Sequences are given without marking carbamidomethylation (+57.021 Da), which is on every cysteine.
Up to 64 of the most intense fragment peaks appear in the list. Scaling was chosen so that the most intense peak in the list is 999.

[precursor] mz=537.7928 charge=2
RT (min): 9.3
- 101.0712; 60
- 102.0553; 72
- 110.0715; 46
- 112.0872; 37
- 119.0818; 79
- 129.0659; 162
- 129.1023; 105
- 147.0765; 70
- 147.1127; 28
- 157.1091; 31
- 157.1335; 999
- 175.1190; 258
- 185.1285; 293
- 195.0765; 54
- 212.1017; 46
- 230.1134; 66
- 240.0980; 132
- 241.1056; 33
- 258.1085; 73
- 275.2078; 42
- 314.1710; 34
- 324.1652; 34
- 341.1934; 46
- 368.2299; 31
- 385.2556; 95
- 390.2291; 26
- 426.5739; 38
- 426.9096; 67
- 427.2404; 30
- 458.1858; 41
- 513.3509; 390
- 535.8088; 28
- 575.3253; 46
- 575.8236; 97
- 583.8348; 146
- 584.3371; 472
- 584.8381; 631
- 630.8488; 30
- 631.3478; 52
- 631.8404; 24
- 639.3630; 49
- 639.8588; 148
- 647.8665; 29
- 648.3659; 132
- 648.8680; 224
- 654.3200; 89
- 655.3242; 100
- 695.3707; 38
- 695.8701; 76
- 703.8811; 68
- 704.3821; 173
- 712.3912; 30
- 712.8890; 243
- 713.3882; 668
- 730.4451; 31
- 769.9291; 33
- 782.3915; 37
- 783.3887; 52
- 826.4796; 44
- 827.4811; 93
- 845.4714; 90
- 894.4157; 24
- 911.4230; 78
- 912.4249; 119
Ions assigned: 101.0712 immonium Q | 102.0553 immonium E | 129.1023 y1-H2O | 147.1127 y1 | 212.1017 b2-H2O | 230.1134 b2 | 275.2078 y2 | 730.4451 y7 | 845.4714 y8
Peptide call: TQDAAEAIKK (30%)
Observed mass: 1073.571 Da

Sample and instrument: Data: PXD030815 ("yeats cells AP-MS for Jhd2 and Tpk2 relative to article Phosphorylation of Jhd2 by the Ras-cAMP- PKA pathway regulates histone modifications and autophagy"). Derived from Saccharomyces cerevisiae. The study asks how glucose availability, via the Ras-cAMP-PKA pathway, regulates histone H3K4 trimethylation through phosphorylation of the demethylase Jhd2 by the PKA subunit Tpk2. Affinity purification-mass spectrometry of tagged Jhd2 and Tpk2 from yeast was used to find interacting proteins and to map Jhd2 phosphorylation sites (S321, S340). Conditions of this sample: material: affinity-purified protein complexes from cell lysate; medium: YPD rich medium; time: grown to OD600 1.0; extract: anti-FLAG or IgG bead affinity purification, on-bead trypsin digest. Digestion of the proteins employed trypsin. Data were collected with HCD fragmentation on Q Exactive HF.